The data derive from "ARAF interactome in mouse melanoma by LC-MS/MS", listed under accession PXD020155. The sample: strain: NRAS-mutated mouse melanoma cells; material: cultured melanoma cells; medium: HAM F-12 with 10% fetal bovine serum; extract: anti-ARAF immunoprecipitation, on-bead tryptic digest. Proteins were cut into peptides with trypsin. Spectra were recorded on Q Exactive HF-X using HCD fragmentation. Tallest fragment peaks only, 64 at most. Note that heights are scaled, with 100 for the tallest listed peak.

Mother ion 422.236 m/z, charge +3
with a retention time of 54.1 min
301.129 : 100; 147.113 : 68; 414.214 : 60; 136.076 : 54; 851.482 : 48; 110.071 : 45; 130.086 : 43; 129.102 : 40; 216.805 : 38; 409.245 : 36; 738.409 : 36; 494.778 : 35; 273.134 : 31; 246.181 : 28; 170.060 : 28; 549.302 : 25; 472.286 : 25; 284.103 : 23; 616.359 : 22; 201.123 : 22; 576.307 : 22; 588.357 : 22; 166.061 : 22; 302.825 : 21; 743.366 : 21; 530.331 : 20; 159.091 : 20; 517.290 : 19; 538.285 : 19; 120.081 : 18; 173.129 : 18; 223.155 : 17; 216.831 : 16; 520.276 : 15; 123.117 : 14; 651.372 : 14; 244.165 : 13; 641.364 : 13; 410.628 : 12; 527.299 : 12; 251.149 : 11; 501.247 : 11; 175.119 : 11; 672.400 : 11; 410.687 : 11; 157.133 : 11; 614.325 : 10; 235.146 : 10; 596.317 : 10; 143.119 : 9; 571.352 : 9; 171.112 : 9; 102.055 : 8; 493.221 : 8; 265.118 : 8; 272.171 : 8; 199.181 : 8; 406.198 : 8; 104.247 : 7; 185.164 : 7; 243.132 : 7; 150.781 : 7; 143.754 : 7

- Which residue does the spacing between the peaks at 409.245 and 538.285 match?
  The residue matching the gap of 129.040 is glutamate (E), residue mass 129.043.

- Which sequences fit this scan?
  IYHISLEYVK, confident, 99%

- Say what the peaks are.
  147.113 (y1), 246.181 (y2), 409.245 (y3), 538.285 (y4), 651.372 (y5), 738.409 (y6), 851.482 (y7), 494.778 (y8(2+)), 576.307 (y9(2+)), 414.214 (b3), 527.299 (b4), 614.325 (b5), 129.102 (y1-H2O), 130.086 (y1-NH3), 520.276 (y4-H2O), 596.317 (b5-H2O), 173.129 (internal IS-CO), 201.123 (internal IS), 223.155 (internal HI-CO), 243.132 (internal LE), 251.149 (internal HI), 273.134 (internal YH-CO), 301.129 (internal YH), 406.198 (internal LEY), 501.247 (internal YHIS), 102.055 (imm(E)), 110.071 (imm(H)), 136.076 (imm(Y))

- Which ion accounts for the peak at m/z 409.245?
  That's y3 at m/z 409.245, in other words the last 3 residues (YVK), charge 1+.

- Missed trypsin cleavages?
  No, none.

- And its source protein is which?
  mRNA (2'-O-methyladenosine-N(6)-)-methyltransferase (Pcif1, P59114), residues 363 to 372.

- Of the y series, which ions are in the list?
  y1, y2, y3, y4, y5, y6, y7, y8 and y9.